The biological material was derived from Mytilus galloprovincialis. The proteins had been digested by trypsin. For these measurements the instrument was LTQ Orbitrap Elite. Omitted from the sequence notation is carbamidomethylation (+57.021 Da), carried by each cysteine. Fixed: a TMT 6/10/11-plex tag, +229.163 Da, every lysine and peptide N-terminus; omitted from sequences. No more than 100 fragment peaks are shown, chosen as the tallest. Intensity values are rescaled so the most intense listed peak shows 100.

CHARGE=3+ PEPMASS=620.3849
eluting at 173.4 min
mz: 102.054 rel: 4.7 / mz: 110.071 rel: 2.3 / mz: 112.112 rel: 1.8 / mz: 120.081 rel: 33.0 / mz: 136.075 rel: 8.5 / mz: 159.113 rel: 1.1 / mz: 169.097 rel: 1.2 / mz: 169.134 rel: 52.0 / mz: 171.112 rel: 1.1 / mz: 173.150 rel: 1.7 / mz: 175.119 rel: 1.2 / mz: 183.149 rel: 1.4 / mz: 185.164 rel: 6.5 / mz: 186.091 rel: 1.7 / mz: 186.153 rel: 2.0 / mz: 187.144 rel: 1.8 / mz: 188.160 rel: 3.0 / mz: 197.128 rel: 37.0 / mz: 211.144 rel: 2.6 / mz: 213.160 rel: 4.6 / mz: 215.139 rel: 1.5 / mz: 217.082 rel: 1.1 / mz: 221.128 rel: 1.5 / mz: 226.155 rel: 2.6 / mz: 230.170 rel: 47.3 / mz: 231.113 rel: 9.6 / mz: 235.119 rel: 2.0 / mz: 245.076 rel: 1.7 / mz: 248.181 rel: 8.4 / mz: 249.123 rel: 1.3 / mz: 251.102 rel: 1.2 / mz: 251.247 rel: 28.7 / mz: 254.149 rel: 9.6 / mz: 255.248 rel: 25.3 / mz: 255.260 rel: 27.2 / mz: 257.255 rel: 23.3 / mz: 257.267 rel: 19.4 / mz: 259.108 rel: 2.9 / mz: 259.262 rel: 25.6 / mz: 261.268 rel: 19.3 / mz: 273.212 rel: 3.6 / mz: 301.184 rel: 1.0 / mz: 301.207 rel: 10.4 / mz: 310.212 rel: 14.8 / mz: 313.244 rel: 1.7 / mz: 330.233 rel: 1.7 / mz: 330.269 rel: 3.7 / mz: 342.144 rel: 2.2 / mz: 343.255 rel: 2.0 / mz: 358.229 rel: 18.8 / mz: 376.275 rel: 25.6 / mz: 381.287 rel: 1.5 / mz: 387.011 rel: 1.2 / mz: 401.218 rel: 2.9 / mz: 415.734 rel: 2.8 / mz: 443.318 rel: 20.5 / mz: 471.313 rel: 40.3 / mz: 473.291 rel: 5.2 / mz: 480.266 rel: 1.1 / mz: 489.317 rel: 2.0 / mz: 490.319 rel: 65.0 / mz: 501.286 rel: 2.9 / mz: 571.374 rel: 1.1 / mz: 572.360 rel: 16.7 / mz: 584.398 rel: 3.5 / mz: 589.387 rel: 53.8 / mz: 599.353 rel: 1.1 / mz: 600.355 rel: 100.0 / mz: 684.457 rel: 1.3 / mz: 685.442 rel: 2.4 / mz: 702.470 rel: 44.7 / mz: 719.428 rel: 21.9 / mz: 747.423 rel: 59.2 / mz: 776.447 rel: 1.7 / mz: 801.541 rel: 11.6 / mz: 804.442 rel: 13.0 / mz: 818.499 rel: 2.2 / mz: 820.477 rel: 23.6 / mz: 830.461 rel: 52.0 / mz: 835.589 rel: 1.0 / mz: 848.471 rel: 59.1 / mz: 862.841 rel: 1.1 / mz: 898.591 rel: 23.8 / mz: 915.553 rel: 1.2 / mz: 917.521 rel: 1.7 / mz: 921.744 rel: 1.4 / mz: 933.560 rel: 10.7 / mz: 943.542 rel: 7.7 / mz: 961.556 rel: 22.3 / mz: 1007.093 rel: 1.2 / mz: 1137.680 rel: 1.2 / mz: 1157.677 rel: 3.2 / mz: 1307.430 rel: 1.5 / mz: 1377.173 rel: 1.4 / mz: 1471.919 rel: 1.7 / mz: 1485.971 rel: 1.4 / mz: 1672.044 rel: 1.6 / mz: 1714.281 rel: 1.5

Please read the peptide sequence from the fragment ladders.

Taking the precursor at m/z 620.3849 with its charge of 3+, we get a neutral mass of 1858.133 Da.

y ions read from the C-terminal end; the starting point is water plus a proton (19.018):
y1 376.275: +357.257 = K(+229.16)
y2 490.319: +114.044 = N
y3 589.387: +99.068 = V
y4 702.470: +113.083 = L/I
y5 801.541: +99.071 = V
y6 898.591: +97.050 = P
Going from the last y ion to the whole peptide (MH+): 960.55 = an unresolved gap

b series, N-terminal residue first, counted from a proton (1.007):
b1 301.207: +300.200 = A with the terminal +229.16
b2 358.229: +57.022 = G
b3 471.313: +113.084 = L/I
b4 600.355: +129.042 = E
b5 747.423: +147.068 = F
b6 848.471: +101.048 = T
b7 961.556: +113.085 = L/I
b9 1157.677: +196.121 = a gap consistent with P + V

The matched peptide reads AGIEFTLPVLVNK and has a calculated mass of 1858.133 Da. Note that the steps do not separate L from I.

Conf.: firm, 99%
Identified fragments: 600.355 = b4, 490.319 = y2, 747.423 = b5, 848.471 = b6, 589.387 = y3, 169.134 = internal PV-CO, 830.461 = b6-H2O, 230.170 = whole tag, 702.470 = y4, 471.313 = b3, 197.128 = internal PV, 120.081 = immonium F, 376.275 = y1, 898.591 = y6, 820.477 = a6, 961.556 = b7, 719.428 = a5, 443.318 = a3, 358.229 = b2, 572.360 = y3-NH3, 310.212 = internal LPV, 801.541 = y5, 933.560 = a7, 301.207 = b1, 231.113 = internal FT-H2O, 943.542 = b7-H2O, 185.164 = internal VL-CO, 473.291 = y2-NH3, 102.054 = immonium E, 213.160 = internal VL, 273.212 = a1, 1157.677 = b9, 211.144 = internal LP, 685.442 = y4-NH3, 187.144 = internal TL-CO, 330.233 = a2, 215.139 = internal TL, 221.128 = internal FT-CO, 183.149 = internal LP-CO, 684.457 = y4-H2O, 249.123 = internal FT, 171.112 = internal GI, 571.374 = y3-H2O